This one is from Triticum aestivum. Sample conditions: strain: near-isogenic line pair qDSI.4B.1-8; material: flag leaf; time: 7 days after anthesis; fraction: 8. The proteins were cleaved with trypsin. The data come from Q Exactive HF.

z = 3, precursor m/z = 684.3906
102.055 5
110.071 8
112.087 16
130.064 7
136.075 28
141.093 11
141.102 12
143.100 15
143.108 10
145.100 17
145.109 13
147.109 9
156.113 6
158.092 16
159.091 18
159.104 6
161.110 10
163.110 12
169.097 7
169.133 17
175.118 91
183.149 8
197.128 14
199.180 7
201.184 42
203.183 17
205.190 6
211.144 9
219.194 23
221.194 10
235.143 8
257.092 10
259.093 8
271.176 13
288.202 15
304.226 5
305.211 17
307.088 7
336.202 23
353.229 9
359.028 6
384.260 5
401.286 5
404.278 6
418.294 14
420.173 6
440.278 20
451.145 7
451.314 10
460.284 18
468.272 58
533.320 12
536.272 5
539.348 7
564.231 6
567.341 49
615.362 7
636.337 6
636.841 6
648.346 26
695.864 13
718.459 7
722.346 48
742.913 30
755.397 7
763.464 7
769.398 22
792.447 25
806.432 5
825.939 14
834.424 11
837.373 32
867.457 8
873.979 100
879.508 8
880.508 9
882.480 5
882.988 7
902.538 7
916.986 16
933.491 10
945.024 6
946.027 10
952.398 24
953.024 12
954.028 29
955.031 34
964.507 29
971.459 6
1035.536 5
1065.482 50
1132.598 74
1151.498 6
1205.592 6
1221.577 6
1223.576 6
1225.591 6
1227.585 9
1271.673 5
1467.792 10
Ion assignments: 175.118 [y1], 288.202 [y2], 401.286 [y3], 718.459 [y6], 867.457 [y7], 964.507 [y8], 1035.536 [y9], 1132.598 [y10], 742.913 [y13 2+], 792.447 [y14 2+], 468.272 [b1], 567.341 [b2], 763.464 [b4], 460.284 [b5 2+], 695.864 [b10 2+], 769.398 [b11 2+], 825.939 [b12 2+], 882.480 [b13 2+], 158.092 [y1-NH3], 271.176 [y2-NH3], 384.260 [y3-NH3], 1271.673 [y11-NH3], 636.337 [y11-NH3 2+], 1467.792 [y13-NH3], 902.538 [b5-NH3], 873.979 [b13-NH3 2+], 440.278 [a1], 539.348 [a2], 141.102 [PA-CO internal], 169.097 [PA internal], 169.133 [VP-CO internal], 197.128 [VP internal], 353.229 [PVR internal], 451.145 [PC(+45.99)GF internal], 564.231 [PC(+45.99)GFI internal], 112.087 [immonium R-NH3], 136.075 [immonium Y], 305.211 [tag ion], 636.841 [y11-NH3 2+ M+1], 882.988 [b13 2+ M+1]
Potential peptides: {"(+304.21)-YVPVRPAPC(+45.99)GFILLR": "99%"}
PTMs: an iTRAQ 8-plex tag on the N-terminus and methylthio (MMTS) blocking on C9 | Monoisotopic mass: 2050.1527 Da | Error: -1.3 ppm | Bond coverage: 13 of 14 | Residues the ladder does not order: P3-V4
Looks chimeric with: (+304.21)-LDDWVLC(+45.99)R [z=2] - 533.320 [b2], 648.346 [b3], 722.346 [y5], 834.424 [b4], 837.373 [y6], 933.491 [b5], 952.398 [y7]